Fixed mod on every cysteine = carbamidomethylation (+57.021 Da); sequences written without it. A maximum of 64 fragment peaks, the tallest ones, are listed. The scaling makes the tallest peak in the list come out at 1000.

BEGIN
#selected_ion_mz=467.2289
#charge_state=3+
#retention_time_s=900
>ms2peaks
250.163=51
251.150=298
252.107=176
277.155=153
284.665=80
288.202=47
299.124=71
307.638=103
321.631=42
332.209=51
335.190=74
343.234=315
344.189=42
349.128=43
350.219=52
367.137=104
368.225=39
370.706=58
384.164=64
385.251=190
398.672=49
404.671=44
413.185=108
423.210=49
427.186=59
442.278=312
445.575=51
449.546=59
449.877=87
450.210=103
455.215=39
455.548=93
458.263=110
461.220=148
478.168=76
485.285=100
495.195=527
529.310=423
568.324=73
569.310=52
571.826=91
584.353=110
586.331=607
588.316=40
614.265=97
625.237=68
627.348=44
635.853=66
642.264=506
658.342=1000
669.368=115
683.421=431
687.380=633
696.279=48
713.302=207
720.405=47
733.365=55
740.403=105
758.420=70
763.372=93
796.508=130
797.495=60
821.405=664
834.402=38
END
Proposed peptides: {"NHDQFATGSGPLR": "firm"}
Modifications: none; Elemental formula: C59H90N20O20; Theoretical neutral mass: 1398.6640 Da; Intensity explained: 51%; Bonds covered: 10 of 12; Precursor neutral mass: 1398.665 Da
Labelled peaks:
| m/z | ion |
|---|---|
| 252.107 | b2 |
| 284.665 | y6-H2O(2+) |
| 288.202 | y2 |
| 321.631 | b5(2+) |
| 335.190 | y7-H2O(2+) |
| 344.189 | y7(2+) |
| 349.128 | b3-H2O |
| 367.137 | b3 |
| 368.225 | y3-NH3 |
| 370.706 | y8-H2O(2+) |
| 385.251 | y3 |
| 398.672 | b7-H2O(2+) |
| 427.186 | b8-H2O(2+) |
| 442.278 | y4 |
| 461.220 | precursor-H2O(3+) |
| 478.168 | b4-NH3 |
| 495.195 | b4 |
| 529.310 | y5 |
| 568.324 | y6-H2O |
| 569.310 | y6-NH3 |
| 586.331 | y6 |
| 614.265 | a5 |
| 625.237 | b5-NH3 |
| 642.264 | b5 |
| 669.368 | y7-H2O |
| 687.380 | y7 |
| 696.279 | b6-NH3 |
| 713.302 | b6 |
| 740.403 | y8-H2O |
| 758.420 | y8 |
Likely interfering peptide: HLVVPVNR (2+, m/z 467.29): b2 251.150, b3 350.219, y4 485.285, y5 584.353, y6 683.421, y7 796.508

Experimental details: The sample was digested using trypsin. Instrument and fragmentation method: Orbitrap Exploris 480, HCD.